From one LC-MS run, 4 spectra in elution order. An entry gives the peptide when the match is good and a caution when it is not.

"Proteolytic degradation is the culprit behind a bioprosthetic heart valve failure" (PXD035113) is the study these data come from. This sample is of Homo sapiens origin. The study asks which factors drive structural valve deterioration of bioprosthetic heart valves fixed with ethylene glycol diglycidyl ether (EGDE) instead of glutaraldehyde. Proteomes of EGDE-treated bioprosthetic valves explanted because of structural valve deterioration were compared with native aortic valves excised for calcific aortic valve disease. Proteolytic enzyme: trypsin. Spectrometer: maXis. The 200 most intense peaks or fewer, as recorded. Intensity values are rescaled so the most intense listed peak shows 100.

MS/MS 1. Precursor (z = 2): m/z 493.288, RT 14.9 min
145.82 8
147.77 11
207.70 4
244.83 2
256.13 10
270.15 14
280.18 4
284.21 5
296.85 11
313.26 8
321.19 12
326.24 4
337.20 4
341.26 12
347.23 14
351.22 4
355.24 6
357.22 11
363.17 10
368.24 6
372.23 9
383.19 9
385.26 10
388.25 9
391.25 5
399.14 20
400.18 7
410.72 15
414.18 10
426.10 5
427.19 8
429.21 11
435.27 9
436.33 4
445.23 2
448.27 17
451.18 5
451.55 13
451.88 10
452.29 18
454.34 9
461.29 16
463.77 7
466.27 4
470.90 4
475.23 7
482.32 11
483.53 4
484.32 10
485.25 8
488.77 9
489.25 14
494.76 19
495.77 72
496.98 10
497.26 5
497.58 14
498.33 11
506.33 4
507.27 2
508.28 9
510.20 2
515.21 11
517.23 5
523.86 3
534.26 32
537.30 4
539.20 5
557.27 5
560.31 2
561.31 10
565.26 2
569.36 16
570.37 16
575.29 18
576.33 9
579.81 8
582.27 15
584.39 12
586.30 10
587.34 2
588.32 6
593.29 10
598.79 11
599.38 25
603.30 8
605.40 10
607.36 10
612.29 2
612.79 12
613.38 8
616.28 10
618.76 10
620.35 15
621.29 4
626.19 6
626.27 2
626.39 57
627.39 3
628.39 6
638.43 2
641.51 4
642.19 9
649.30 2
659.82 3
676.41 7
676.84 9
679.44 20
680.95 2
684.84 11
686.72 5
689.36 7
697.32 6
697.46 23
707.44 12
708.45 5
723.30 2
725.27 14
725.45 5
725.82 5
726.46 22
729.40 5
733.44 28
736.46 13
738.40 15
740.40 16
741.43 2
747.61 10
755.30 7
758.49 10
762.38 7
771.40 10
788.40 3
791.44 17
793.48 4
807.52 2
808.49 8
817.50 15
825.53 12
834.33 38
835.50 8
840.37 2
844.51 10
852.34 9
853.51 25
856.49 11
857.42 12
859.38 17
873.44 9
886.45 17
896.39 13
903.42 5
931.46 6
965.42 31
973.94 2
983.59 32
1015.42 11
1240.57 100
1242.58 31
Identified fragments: 341.26: b3 +KVL | 454.34: b4 +L | 569.36: b5 +D | 626.39: b6 +G | 725.45: b7 +V | 853.51: b8 +Q | 400.18: y4-NH3 | 515.21: y5-NH3 | 740.40: y7-H2O | 436.33: b4-H2O | 707.44: b7-H2O | 835.50: b8-H2O | 313.26: a3 | 627.39: b6 iso1
Peptide: KVLLDGVQN
Chance of being right: 55%

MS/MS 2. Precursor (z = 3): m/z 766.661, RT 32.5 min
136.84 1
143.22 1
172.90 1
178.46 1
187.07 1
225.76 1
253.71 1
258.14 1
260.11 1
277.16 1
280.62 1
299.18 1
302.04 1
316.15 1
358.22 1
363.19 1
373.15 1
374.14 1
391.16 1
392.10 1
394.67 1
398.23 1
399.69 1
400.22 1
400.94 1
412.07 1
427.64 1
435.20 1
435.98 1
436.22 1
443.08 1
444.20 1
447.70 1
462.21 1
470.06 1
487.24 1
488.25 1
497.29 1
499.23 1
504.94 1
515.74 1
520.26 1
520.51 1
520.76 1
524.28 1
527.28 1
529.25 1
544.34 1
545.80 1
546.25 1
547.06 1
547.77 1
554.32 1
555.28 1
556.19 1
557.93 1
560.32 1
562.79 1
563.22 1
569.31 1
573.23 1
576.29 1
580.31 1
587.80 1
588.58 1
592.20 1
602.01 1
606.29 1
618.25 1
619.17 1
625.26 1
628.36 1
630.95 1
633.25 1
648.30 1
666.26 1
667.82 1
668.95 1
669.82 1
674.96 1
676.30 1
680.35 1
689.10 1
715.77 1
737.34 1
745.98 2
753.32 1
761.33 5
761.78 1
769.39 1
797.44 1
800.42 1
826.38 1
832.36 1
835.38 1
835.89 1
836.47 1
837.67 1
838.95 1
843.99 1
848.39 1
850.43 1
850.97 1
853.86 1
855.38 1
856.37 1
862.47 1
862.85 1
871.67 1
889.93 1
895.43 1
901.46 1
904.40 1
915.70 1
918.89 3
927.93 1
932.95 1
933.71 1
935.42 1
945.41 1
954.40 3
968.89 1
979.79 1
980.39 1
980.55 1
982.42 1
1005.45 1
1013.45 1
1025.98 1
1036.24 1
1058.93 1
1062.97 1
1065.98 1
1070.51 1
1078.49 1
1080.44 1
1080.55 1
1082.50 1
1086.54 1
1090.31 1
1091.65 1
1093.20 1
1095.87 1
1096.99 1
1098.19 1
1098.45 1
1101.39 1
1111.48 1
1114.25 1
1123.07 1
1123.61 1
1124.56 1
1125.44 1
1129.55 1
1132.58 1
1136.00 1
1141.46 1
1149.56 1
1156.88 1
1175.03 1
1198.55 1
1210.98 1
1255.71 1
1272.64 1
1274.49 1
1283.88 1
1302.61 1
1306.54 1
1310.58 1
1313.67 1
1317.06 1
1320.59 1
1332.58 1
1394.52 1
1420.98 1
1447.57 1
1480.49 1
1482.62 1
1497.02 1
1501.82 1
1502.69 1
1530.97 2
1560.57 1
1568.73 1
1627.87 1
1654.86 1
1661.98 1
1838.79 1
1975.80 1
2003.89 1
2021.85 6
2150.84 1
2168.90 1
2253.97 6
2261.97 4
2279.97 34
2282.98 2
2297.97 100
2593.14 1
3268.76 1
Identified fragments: 363.19: y3 +SEK | 737.34: y6 +C(cam)TL | 850.43: y7 +I | 1568.73: y13 | 835.38: y14++ +T | 918.89: y15++ +E(ca) | 954.40: y16++ +A | 2021.85: y17 +N | 2168.90: y18 +F | 391.16: b3 +EFN | 258.14: y2-H2O | 1302.61: y11-H2O | 826.38: y14-H2O++ | 945.41: y16-H2O++ | 373.15: b3-H2O | 715.77: b12-H2O++ | 2297.97: precursor
Peptide: EFNAETFTFHADIC(cam)TLSEK + a calcium ion in place of two protons (+37.947 Da) (site open)
Chance of being right: 40%

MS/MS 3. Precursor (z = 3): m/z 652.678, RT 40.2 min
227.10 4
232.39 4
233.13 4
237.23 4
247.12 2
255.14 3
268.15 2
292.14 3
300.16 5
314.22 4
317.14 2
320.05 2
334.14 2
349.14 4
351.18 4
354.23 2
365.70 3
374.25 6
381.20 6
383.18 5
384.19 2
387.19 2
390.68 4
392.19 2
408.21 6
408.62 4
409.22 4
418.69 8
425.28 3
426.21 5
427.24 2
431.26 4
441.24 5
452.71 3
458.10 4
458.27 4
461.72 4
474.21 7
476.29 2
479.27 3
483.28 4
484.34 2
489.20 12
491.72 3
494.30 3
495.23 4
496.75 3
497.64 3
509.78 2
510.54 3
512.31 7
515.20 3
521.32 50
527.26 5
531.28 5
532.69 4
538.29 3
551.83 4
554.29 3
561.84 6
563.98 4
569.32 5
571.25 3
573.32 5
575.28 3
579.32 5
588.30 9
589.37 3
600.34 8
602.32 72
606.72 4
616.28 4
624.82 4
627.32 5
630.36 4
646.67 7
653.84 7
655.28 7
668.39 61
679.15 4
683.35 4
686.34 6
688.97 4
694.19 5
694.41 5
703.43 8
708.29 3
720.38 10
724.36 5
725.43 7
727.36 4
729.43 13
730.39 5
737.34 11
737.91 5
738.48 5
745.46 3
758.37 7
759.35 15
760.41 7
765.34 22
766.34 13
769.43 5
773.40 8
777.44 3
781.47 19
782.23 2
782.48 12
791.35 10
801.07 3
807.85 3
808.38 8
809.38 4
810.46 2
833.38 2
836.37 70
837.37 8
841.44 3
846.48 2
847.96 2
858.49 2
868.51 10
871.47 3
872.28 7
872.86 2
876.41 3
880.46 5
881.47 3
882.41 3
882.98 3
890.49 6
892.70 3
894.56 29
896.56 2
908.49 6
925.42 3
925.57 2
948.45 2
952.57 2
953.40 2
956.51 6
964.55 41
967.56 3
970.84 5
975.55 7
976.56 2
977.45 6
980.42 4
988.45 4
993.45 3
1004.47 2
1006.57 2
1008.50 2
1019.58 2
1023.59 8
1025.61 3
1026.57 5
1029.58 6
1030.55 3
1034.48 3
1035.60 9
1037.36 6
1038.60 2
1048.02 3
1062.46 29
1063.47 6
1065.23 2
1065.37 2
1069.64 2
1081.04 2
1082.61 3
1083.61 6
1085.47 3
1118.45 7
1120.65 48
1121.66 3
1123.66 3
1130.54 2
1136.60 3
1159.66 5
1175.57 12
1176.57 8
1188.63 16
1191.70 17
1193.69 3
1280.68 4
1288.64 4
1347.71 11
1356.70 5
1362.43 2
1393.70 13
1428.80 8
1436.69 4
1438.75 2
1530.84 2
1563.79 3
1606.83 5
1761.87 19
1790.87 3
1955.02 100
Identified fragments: 374.25: y3 +AKR | 521.32: y4 +F | 668.39: y5 +F | 781.47: y6 +L | 894.56: y7 +L | 1023.59: y8 +E | 512.31: y8++ | 1120.65: y9 +P | 1191.70: y10 +A | 292.14: b2 +H(cam)P | 765.34: b5 +YFY | 836.37: b6 +A | 418.69: b6++ | 1062.46: b8 +PE | 1175.57: b9 +L | 1288.64: b10 +L | 1006.57: y8-NH3 | 551.83: y9-H2O++ | 737.34: a5 | 808.38: a6 | 646.67: precursor-H2O+++ | 600.34: int(PELLF) | 766.34: b5 iso1 | 782.48: y6 iso1 | 809.38: a6 iso1 | 837.37: b6 iso1 | 1063.47: b8 iso1 | 1121.66: y9 iso1 | 1176.57: b9 iso1
Peptide: H(cam)PYFYAPELLFFAKR
Chance of being right: 45%
Other possibilities: (cam)-HPYFYAPELLFFAKR (confidence 15%)

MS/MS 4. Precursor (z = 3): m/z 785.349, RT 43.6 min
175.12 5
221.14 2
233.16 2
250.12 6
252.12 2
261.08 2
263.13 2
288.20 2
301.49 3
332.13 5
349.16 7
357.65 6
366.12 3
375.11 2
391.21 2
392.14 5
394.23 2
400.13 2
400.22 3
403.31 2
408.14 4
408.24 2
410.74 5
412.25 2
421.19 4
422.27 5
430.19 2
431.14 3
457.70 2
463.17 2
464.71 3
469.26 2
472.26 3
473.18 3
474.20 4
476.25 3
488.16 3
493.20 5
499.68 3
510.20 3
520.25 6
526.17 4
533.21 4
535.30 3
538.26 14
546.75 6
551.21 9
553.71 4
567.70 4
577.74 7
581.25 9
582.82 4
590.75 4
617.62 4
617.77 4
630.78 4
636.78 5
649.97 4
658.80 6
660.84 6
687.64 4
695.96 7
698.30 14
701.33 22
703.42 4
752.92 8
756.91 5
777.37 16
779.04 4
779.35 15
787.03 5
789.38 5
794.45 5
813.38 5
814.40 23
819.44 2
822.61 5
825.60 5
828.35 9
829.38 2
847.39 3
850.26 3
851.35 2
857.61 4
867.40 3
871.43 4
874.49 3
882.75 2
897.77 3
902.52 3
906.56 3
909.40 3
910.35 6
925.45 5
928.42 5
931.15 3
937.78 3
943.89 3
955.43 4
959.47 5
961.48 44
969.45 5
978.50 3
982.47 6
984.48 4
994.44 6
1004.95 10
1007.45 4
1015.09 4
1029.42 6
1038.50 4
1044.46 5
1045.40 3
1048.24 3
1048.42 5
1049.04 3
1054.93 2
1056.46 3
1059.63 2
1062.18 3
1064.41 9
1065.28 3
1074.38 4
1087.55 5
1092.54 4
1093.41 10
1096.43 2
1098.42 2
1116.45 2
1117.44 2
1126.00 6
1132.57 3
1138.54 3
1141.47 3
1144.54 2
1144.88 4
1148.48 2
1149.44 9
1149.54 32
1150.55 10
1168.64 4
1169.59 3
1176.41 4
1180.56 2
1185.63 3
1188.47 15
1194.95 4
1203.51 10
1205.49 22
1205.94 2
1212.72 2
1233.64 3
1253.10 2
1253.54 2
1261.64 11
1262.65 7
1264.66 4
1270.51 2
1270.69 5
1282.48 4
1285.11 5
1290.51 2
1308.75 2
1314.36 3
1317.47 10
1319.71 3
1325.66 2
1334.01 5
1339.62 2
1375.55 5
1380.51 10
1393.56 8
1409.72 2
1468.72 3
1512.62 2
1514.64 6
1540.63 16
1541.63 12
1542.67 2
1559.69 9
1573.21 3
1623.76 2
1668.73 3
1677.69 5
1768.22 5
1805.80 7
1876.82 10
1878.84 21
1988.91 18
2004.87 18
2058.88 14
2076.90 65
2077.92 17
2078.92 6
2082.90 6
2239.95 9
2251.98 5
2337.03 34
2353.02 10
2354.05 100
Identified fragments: no assignments
Peptide: no reliable match